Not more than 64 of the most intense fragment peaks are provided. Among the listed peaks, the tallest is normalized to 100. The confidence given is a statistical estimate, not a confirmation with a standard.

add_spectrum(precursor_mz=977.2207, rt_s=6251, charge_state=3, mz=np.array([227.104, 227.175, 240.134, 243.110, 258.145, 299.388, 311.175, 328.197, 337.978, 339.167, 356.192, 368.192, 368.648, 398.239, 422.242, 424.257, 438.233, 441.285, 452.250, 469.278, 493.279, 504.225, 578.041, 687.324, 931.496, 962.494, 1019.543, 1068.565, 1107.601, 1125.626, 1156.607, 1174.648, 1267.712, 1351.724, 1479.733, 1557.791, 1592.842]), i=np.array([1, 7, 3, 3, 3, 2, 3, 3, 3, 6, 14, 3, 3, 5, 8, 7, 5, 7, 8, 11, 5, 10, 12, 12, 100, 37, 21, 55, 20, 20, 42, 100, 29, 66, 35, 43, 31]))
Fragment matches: 422.242 is y3, 493.279 is y4, 931.496 is y9, 1479.733 is y14, 1592.842 is y15, 962.494 is y18++, 1068.565 is y20++, 1174.648 is y22++, 227.175 is b2, 398.239 is b4, 469.278 is b5, 258.145 is y2-NH3, 452.250 is b5-NH3, 441.285 is a5, 240.134 is int PAA, 243.110 is int GNA, 356.192 is int LGNA, 368.192 is int PAAQ
Possible peptides:
#1 LLGNAIVIVLGHHLGKDFTPAAQAAFQK (90%)
Modified residues: none
Explained intensity: 58%
Backbone bonds with an ion: 11 of 27
Precursor neutral mass: 2928.640 Da
Residues the ladder does not order: G3-N4, V7-I8, V9-L10, G11-H13, G15-T19, P20-A24, F26-K28

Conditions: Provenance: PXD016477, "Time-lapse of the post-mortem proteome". The material is from Mus musculus. Recorded for this sample: strain: CBB6F1; material: mandible (dentary); genotype: wild type; treatment: post-mortem at 21 °C; time: 24 h post-mortem. Digestion was done with trypsin. The instrument was Q Exactive.